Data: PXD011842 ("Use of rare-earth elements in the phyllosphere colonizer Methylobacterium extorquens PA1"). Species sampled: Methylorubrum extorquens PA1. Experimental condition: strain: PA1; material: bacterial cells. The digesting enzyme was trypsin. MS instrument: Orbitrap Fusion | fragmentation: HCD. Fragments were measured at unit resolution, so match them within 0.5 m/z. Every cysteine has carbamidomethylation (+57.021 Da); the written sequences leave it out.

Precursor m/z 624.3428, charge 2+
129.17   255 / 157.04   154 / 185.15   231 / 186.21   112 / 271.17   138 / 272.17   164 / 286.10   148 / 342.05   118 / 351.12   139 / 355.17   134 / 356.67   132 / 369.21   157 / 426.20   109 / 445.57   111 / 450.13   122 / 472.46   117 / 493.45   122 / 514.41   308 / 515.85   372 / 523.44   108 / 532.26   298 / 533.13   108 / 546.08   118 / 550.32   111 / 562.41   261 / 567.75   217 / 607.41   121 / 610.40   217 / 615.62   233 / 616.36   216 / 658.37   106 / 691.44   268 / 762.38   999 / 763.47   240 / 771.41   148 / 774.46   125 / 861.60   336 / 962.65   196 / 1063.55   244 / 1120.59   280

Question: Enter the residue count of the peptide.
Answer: It has 12 residues.

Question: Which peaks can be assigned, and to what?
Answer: 562.41 -> y5; 691.44 -> y6; 762.38 -> y7; 861.60 -> y8; 962.65 -> y9; 1063.55 -> y10; 532.26 -> y10++; 567.75 -> y11++; 185.15 -> b2; 286.10 -> b3; 129.17 -> y1-H2O; 369.21 -> b4-H2O; 157.04 -> a2; 615.62 -> parent-H2O++; 763.47 -> y7 13C

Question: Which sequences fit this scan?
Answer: IATTVAEAMGRK (firm, 99%)

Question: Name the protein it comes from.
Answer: Methanol oxidation system protein MoxJ (moxJ, A0AAX3WCM5), residues 75 to 86; number of other genes with the same peptide: 2.

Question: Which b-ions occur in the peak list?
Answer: b2 and b3.

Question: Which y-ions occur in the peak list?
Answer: y5, y6, y7, y8, y9, y10 and y11.

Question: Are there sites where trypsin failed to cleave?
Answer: Number missed: 1, directly after R11.